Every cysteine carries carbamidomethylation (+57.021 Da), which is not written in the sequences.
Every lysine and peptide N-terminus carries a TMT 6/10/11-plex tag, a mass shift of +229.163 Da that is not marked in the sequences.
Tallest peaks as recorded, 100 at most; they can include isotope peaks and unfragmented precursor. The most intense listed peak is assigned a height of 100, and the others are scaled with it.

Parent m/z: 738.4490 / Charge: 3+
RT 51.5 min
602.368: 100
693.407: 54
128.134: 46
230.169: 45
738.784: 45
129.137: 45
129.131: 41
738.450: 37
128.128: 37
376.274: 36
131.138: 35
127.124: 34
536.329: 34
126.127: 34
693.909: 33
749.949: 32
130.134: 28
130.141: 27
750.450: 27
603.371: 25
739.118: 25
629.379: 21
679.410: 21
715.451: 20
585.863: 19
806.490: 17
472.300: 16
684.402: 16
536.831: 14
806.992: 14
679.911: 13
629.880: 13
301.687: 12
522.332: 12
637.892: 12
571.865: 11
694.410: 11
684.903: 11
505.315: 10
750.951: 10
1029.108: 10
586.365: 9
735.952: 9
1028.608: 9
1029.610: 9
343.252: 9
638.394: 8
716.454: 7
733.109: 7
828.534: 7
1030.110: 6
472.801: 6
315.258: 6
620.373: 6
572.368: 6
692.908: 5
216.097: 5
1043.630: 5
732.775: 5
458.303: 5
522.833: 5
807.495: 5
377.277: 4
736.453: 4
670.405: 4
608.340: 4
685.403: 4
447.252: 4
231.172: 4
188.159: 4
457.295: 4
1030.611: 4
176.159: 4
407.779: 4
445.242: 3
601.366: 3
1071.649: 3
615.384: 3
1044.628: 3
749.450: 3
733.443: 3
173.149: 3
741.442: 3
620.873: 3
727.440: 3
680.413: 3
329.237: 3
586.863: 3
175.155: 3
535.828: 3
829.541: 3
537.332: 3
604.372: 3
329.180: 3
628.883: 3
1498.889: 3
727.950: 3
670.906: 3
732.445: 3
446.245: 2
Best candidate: INKEQVSQLLPEK
Reliability: confident
Modifications: only the fixed ones
Molecular formula: C91[13C]12H176N21[15N]3O28
Monoisotopic mass: 2212.3400 Da
Matched intensity: 85%
Backbone bonds with an ion: 12 of 12
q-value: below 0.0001
From protein: Deoxynucleoside triphosphate triphosphohydrolase SAMHD1 (Samhd1, Q60710)
Residues: 574-586
Organism: Mus musculus
Labelled peaks: 126.127 reporter ion | 127.124 reporter ion | 128.128 reporter ion | 128.134 reporter ion | 129.131 reporter ion | 129.137 reporter ion | 130.134 reporter ion | 130.141 reporter ion | 131.138 reporter ion | 216.097 int SQ | 230.169 cleaved tag | 231.172 cleaved tag isotope | 301.687 y3^2+ | 315.258 a1 | 329.180 int SQL | 343.252 b1 | 376.274 y1 | 377.277 y1 isotope | 407.779 b3^2+ | 457.295 b2 | 472.300 b4^2+ | 472.801 b4^2+ isotope | 505.315 y2 | 536.329 b5^2+ | 536.831 b5^2+ isotope | 537.332 b5^2+ 2nd isotope | 585.863 b6^2+ | 586.365 b6^2+ isotope | 586.863 b6^2+ 2nd isotope | 602.368 y3 | 603.371 y3 isotope | 604.372 y3 2nd isotope | 620.373 b7-H2O^2+ | 620.873 b7-H2O^2+ isotope | 629.379 b7^2+ | 629.880 b7^2+ isotope | 684.402 b8-H2O^2+ | 684.903 b8-H2O^2+ isotope | 685.403 b8-H2O^2+ 2nd isotope | 693.407 b8^2+ | 693.909 b8^2+ isotope | 694.410 b8^2+ 2nd isotope | 715.451 y4 | 716.454 y4 isotope | 732.445 precursor-H2O^3+ | 732.775 precursor-NH3^3+ | 733.109 precursor-NH3^3+ isotope | 733.443 precursor-NH3^3+ 2nd isotope | 738.450 precursor^3+ | 738.784 precursor^3+ isotope | 739.118 precursor^3+ 2nd isotope | 741.442 b9-NH3^2+ | 749.949 b9^2+ | 750.450 b9^2+ isotope | 750.951 b9^2+ 2nd isotope | 806.490 b10^2+ | 806.992 b10^2+ isotope | 807.495 b10^2+ 2nd isotope | 828.534 y5 | 829.541 y5 isotope | 1043.630 y7 | 1044.628 y7 isotope | 1071.649 b5 | 1498.889 b9

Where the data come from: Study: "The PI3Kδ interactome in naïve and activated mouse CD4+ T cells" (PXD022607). The sample derives from Mus musculus. The sample: material: CD4+ T cell blasts; extract: streptavidin affinity purification; mixed: p110δ-AviTag vs control pull-down, unstimulated vs TCR-stimulated. Peptides were generated by digestion with trypsin. Instrument and fragmentation method: Q Exactive Plus, HCD.